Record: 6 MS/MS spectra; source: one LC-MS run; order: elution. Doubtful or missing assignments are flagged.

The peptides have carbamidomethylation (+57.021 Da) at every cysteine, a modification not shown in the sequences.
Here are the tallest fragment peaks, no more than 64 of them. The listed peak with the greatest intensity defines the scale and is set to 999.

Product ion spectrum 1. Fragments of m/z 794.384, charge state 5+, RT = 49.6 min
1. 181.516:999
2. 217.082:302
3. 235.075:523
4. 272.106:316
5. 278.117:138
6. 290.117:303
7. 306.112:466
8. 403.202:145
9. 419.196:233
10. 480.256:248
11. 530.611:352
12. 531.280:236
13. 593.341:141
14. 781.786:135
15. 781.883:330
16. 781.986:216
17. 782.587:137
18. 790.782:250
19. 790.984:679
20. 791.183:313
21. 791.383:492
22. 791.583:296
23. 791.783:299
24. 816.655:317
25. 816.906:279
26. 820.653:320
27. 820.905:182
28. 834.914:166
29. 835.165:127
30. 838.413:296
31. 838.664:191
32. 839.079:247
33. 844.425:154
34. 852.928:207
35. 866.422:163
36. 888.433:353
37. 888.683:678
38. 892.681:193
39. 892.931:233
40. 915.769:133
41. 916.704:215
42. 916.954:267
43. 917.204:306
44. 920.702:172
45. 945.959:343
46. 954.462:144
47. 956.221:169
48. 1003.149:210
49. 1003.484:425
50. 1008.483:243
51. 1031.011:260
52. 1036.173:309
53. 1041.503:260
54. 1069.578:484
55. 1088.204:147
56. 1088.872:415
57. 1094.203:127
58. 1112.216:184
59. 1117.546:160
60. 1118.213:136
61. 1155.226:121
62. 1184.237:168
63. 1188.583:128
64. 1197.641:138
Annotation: y4+ (480.256); y5+ +L (593.341); y9+ (1069.578); y10+ +Q (1197.641); y14+++ (530.611); y15++ +D (852.928); y17++ +GE (945.959); y19++ +GL (1031.011); y22++ +DSI (1188.583); y23+++ +H (838.413); y27+++ (1008.483); y28+++ +V (1041.503); b3+ +MSA (290.117); b4+ +L (403.202); b3-H2O+ (272.106); precursor-H2O^5 (790.782); precursor-NH3^5 (790.984); precursor-NH3^5 iso1 (791.183); precursor-NH3^5 iso2 (791.383); precursor-NH3^5 iso3 (791.583)
Ranked matches: {"MSALSEAGVVYVM(ox)THDSIGLGEDGPTHQPIEHLASFR": "70%", "M(ox)SALSEAGVVYVMTHDSIGLGEDGPTHQPIEHLASFR": "20%"}
Positional isomers that this scan does not fully resolve.
Measured neutral mass: 3966.884 Da

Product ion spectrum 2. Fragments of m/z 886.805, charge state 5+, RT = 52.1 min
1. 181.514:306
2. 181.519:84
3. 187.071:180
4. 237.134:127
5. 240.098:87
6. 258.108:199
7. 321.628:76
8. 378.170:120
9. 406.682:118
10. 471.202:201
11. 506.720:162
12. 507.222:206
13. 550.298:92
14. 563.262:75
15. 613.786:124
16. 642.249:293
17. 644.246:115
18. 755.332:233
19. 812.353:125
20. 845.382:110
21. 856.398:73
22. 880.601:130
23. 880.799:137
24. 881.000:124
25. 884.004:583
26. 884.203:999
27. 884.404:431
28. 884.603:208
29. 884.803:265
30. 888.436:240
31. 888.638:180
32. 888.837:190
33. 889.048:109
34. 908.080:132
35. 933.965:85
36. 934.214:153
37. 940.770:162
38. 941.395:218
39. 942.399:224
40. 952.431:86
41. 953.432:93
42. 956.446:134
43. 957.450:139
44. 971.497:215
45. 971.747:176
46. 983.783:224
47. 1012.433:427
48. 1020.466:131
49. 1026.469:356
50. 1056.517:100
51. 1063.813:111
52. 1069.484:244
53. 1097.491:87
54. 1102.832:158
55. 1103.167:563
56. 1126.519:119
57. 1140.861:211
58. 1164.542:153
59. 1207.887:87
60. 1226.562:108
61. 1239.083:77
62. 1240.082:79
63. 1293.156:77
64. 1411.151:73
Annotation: y4+ (550.298); y7+ +NYE (956.446); b2+ +HV (237.134); b5+ +MCN (642.249); b5++ (321.628); b6+ +L (755.332); b6++ (378.170); b7+ +G (812.353); b7++ (406.682); b8+ +E (941.395); b8++ (471.202); b9+ +A (1012.433); b9++ (506.720); b10++ +L (563.262); b11+ +T (1226.562); b11++ (613.786); b15++ (856.398); b20++ (1164.542); GEA-H2O internal (240.098); GEA internal (258.108); b9++ iso1 (507.222); b8+ iso1 (942.399); y7+ iso1 (957.450)
Ranked matches: {"HVMCNLGEALTEQEVEDMIKEADVNEDKM(ox)VNYEEFVR": "70%", "HVMCNLGEALTEQEVEDM(ox)IKEADVNEDKMVNYEEFVR": "20%"}
Positional isomers that this scan does not fully resolve.
Measured neutral mass: 4428.989 Da

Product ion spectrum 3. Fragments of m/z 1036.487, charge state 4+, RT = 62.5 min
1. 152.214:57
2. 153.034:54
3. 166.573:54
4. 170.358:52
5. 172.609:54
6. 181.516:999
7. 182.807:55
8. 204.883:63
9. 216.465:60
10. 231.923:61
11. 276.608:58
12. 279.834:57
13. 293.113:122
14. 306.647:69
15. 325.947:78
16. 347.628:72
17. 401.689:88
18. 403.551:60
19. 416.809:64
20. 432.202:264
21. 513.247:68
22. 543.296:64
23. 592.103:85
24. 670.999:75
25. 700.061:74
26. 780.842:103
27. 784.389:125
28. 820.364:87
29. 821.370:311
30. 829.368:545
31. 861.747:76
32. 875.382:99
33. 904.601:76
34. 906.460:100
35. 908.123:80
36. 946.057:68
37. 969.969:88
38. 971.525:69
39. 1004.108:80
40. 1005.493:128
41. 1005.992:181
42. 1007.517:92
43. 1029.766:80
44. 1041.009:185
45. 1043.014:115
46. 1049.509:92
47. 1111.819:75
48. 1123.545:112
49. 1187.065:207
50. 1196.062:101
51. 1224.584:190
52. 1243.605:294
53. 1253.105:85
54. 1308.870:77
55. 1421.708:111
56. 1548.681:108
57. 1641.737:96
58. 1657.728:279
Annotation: y3+ +PCR (432.202); y6++ +PSW (401.689); y13++ (780.842); y14+ +P (1657.728); y14++ (829.368); b11+ (1224.584); b14++ +PVF (784.389); b17++ +LEE (969.969); b18++ +A (1005.493); b19++ +A (1041.009); b21++ +YE (1187.065); b22++ +L (1243.605); y14-H2O++ (820.364); b18++ iso1 (1005.992)
Ranked matches: {"SHLVFSHEVGMPVFLEEAAYELPPPSM(ox)CLGPSWPCR": "90%"}
Theoretical neutral mass: 4141.9199 Da
Measured neutral mass: 4141.919 Da
Order not shown by the fragments: S1-M11, P12-F14, L15-E17, Y20-E21, P24-G30, P31-W33, P34-R36

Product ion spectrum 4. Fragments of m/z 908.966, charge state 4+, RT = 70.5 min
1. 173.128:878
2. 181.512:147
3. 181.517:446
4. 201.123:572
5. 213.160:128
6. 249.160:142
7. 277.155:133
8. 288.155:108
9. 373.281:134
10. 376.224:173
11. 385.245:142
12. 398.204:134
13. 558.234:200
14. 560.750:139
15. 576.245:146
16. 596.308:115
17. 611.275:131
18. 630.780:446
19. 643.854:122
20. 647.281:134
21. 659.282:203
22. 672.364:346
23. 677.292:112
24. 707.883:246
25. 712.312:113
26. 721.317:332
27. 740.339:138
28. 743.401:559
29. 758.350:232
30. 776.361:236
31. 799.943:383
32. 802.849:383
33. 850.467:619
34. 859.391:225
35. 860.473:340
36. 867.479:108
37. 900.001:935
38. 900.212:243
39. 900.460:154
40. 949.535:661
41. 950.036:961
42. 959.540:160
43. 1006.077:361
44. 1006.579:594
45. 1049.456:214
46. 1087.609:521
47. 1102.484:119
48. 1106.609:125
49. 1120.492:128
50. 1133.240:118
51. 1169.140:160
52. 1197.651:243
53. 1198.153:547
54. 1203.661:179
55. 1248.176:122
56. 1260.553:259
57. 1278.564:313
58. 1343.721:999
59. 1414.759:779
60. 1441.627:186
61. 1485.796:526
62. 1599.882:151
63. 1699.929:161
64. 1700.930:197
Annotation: y3+ +LIK (373.281); y8+ (860.473); y9+ +V (959.540); y10+ +F (1106.609); y11+ +P (1203.661); b2+ +TV (201.123); b3+ +S (288.155); b6+ +GAC (576.245); b7+ +T (677.292); b8+ +V (776.361); b11+ +ASD (1049.456); b12+ +A (1120.492); b14+ +TG (1278.564); b15+ +Y (1441.627); y12-H2O++ (643.854); y13-H2O+ (1343.721); y13-H2O++ (672.364); y14-H2O+ (1414.759); y14-H2O++ (707.883); y15-H2O+ (1485.796); y15-H2O++ (743.401); y16-H2O++ (799.943); y17-H2O+ (1699.929); y17-H2O++ (850.467); y18-H2O++ (900.001); y19-H2O++ (949.535); y20-H2O++ (1006.077); y21-H2O++ (1087.609); y22-H2O++ (1169.140); y23-H2O++ (1197.651); y23-NH3++ (1198.153); y24-H2O++ (1248.176); b5-H2O+ (398.204); b6-H2O+ (558.234); b7-H2O+ (659.282); b8-H2O+ (758.350); b12-H2O+ (1102.484); b14-H2O+ (1260.553); a2+ (173.128); LV internal (213.160); YL-CO internal (249.160); YL internal (277.155); YLV internal (376.224); VTLA internal (385.245); y19-H2O++ iso1 (950.036); y20-H2O++ iso1 (1006.579); y17-H2O+ iso1 (1700.930)
Ranked matches: {"TVSGACTVASDATGYYLVVTLAAGTPFVSGDEVLIK": "90%"}
Theoretical neutral mass: 3631.8331 Da
Measured neutral mass: 3631.835 Da
Order not shown by the fragments: T1-V2, G4-C6, A9-D11, T13-G14, Y16-T25, S29-V33, L34-K36

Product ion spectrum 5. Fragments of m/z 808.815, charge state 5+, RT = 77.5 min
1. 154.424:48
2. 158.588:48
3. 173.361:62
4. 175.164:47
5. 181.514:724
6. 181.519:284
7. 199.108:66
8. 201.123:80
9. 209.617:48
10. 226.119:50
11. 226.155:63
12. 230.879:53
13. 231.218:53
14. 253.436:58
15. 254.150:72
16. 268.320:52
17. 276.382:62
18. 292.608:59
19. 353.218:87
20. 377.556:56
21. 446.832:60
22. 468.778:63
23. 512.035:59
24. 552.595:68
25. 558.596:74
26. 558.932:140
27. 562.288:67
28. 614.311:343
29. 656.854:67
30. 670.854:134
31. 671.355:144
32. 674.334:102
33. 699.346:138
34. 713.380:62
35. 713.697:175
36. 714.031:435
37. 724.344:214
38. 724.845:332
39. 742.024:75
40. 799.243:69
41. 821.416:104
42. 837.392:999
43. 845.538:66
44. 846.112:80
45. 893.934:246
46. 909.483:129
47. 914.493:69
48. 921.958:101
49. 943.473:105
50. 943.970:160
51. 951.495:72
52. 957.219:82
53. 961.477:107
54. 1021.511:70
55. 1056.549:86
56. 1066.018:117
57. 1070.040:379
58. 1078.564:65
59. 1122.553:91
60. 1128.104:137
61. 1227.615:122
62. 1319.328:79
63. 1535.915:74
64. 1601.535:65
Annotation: y12++ (724.344); y14++ +PE (837.392); y14+++ (558.596); y15++ +L (893.934); y16++ +V (943.473); y18++ +GV (1021.511); y19++ +P (1070.040); y19+++ (713.697); b6+ (699.346); b8+ +PL (909.483); b9+ +F (1056.549); b11+ +NG (1227.615); b11++ (614.311); b12++ +I (670.854); b15++ +VSD (821.416); b17++ +LF (951.495); a6+ (671.355); PGV internal (254.150); PGVV internal (353.218); y14+++ iso1 (558.932); y19+++ iso1 (714.031); y12++ iso1 (724.845); y16++ iso1 (943.970)
Ranked matches: {"FLSHDVPLFNGIVSDLFPGVVLPEPDYGHLMEAMKR": "90%"}
Theoretical neutral mass: 4039.0376 Da
Measured neutral mass: 4039.039 Da
Order not shown by the fragments: F1-V6, P7-L8, N10-G11, V13-D15, L16-F17, G19-V20, P23-E24, P25-R36

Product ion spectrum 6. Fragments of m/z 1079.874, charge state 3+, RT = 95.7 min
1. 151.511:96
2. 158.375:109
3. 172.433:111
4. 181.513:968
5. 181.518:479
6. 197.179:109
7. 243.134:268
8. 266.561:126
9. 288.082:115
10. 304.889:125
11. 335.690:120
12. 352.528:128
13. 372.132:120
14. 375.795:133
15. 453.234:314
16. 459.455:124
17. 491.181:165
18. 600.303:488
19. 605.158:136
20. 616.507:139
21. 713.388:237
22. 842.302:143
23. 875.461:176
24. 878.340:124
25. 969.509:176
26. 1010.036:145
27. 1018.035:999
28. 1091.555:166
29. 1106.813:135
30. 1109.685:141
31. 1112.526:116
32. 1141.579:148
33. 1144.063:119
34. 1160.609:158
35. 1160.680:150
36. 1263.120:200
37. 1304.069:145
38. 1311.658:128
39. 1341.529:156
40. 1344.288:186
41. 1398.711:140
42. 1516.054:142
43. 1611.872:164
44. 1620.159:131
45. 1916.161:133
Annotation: y8+ (875.461); y18++ (969.509); y19++ +P (1018.035); y20++ +M(ox) (1091.555); y23++ +DEV (1263.120); b4+ (453.234); b5+ +F (600.303); b6+ +I (713.388); DEVM(ox) internal (491.181)
Ranked matches: {"(pyro)-QVLEFIDEVM(ox)PPETPLAFGLHPNAEIGFK": "90%"}
Theoretical neutral mass: 3236.6104 Da
Measured neutral mass: 3236.600 Da
Order not shown by the fragments: Q1-E4, D7-V9, P12-H21, P22-K29

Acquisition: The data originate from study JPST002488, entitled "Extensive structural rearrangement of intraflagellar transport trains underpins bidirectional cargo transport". Sample organism: Chlamydomonas reinhardtii. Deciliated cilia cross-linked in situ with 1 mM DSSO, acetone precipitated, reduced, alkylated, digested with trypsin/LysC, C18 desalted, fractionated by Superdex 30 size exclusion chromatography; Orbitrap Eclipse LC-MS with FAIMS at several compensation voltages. Sample conditions: strain: CC-4422 (dhc1b-3, mt+); genotype: dhc1b-3 temperature-sensitive dynein-2 heavy chain mutant; material: cilia; treatment: 34 °C for 10 hours, in situ DSSO cross-linking; medium: Tris-acetate-phosphate (TAP); extract: DSSO cross-linked peptides, size exclusion chromatography fraction; fraction: SEC B2. For digestion, trypsin was used. The instrument in this experiment was Orbitrap Eclipse.